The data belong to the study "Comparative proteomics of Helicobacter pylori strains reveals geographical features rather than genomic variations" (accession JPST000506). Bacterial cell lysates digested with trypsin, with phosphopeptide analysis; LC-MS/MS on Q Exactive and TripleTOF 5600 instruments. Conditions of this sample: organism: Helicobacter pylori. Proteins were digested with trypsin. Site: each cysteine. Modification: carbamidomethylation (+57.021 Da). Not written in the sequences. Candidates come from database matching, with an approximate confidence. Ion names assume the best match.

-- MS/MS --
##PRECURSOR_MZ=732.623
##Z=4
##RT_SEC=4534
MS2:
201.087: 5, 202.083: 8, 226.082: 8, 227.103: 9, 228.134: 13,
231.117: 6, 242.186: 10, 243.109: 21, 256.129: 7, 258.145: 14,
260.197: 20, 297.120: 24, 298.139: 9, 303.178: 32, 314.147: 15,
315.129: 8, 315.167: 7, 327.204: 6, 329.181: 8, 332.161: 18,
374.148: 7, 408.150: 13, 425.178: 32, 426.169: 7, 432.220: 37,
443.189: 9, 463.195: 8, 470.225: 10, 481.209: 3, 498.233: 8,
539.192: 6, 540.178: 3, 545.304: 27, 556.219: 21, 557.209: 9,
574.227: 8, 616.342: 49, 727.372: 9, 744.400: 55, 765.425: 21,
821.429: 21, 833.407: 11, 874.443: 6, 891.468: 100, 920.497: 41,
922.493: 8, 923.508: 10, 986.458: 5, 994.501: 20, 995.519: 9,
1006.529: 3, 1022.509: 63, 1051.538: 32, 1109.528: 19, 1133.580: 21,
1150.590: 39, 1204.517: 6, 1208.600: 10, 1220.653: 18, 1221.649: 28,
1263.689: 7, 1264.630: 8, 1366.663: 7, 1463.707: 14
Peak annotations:
* 260.197 = y2 +IK
* 765.425 = y6
* 994.501 = y8 +ND
* 1109.528 = y9 +D
* 1208.600 = y10 +V
* 1366.663 = y12 +GT
* 1463.707 = y13 +P
* 258.145 = b3 +SGL
* 329.181 = b4 +A
* 821.429 = b8
* 920.497 = b9 +V
* 1051.538 = b10 +M
* 1263.689 = b12 +VL
* 242.186 = y2-H2O
* 432.220 = y7-NH3++
* 1133.580 = b11-NH3
* 256.129 = int(PGT)
* 315.167 = int(LNS)
* 327.204 = int(VLN)
* 470.225 = int(PGTVD)
Candidates, best first:
1) SGLALNHQVMVLNSPGTVDNDYRGEIK, high, 99%
Mods: none; Calculated mass: 2926.4607 Da; From protein: Deoxyuridine 5'-triphosphate nucleotidohydrolase (dut, O25536); Organism: Helicobacter pylori; Precursor neutral mass: 2926.463 Da
Further peaks fit a co-eluting peptide: EANQMFQALEQR, charge 2, m/z 732.85; its peaks: b2 201.087, y2 303.178, b3 315.129, b4 443.189, y4 545.304, b5 574.227, y5 616.342, y6 744.400, y7 891.468, y8 1022.509